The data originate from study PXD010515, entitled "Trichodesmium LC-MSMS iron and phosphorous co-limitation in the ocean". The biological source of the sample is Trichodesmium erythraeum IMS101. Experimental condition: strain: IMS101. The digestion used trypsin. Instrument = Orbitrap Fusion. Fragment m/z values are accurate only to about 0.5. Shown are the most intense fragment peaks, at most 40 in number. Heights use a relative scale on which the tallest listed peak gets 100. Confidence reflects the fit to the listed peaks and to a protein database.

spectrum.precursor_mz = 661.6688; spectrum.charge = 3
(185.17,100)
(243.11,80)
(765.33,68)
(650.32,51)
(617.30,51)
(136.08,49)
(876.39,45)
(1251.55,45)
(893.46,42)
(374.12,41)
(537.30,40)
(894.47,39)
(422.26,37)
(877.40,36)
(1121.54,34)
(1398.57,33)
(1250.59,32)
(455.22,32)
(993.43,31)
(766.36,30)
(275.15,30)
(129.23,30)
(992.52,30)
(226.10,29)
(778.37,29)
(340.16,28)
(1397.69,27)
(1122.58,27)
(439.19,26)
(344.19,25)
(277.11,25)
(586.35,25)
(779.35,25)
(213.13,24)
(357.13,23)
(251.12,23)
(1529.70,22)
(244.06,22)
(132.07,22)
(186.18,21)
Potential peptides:
  LVNQMFEEVQDLDFKK	0.99
Chemical formula: C89H139N21O28S
Intensity explained: 47%
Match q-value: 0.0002
Order not fixed by the main ion series: L1-V2, N3-Q4
Matched peaks:
  185.17 a2
  213.13 b2
  275.15 y2
  422.26 y3
  455.22 b4
  537.30 y4
  586.35 b5
  650.32 y5
  765.33 y6
  766.36 y6 isotope
  876.39 y7-NH3
  893.46 y7
  992.52 y8
  1121.54 y9
  1122.58 y9 isotope
  1250.59 y10
  1397.69 y11